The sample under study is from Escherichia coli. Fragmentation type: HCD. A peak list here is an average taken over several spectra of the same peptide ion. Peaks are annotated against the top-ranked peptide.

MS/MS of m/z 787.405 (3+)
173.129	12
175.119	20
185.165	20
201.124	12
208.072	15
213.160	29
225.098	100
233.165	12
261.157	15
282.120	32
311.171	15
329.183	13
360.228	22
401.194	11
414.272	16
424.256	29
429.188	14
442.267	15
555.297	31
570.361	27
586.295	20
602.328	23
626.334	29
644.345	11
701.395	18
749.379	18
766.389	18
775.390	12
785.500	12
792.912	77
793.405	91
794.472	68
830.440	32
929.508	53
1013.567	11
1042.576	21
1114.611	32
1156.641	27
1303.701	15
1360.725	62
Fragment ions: y1 = 175.12 | y5 = 602.33 | y6 = 701.40 | y7 = 830.44 | y8 = 929.51 | y10 = 1156.64 | y11 = 1303.70 | y12 = 1360.73 | y14(2+) = 792.91 | int(SHG) = 282.12 | int(SHGF) = 429.19 | y14(2+) isotope = 793.41
Best match: KDGAALGYSHGFNIVEVGEQIR, confident
Mods: none
Monoisotopic mass: 2359.1921 Da
Taxon: Escherichia coli
Stretches of unproven order: K1-Y8, S9-H10, N13-I14, G18-I21